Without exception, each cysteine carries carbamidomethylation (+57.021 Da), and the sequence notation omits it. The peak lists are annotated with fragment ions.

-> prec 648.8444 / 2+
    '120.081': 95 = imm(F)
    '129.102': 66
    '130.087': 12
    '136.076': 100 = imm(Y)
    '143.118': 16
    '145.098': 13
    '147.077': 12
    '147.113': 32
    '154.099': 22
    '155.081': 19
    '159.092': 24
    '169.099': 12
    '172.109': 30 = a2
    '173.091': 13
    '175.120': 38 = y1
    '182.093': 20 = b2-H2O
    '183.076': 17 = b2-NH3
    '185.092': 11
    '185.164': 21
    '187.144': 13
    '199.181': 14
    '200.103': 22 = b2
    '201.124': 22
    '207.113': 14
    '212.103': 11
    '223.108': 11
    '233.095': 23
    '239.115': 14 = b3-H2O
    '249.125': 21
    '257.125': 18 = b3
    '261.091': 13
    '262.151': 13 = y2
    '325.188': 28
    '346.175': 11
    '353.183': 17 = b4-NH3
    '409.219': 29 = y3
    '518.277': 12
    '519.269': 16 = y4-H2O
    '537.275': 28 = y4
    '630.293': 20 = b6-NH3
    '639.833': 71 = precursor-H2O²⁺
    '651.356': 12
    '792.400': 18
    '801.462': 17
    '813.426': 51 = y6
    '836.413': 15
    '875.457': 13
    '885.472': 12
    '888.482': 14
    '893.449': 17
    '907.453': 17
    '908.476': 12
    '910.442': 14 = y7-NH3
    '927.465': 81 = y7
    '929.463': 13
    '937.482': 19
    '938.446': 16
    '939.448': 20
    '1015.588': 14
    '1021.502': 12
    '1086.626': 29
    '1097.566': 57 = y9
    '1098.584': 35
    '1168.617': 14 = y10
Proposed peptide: QAGLNYLQFSR (0.99)
Theoretical neutral mass: 1295.6622 Da
Precursor error: +9.3 ppm
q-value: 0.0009
Observed mass: 1295.674 Da
Residues the ladder does not order: Y6-L7

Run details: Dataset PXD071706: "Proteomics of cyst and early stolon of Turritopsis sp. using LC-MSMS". Sample details: organism: Turritopsis sp; material: early stolon; treatment: mechanical injury. Protein cleavage by trypsin. Instrument: LTQ Orbitrap (fragmentation by HCD).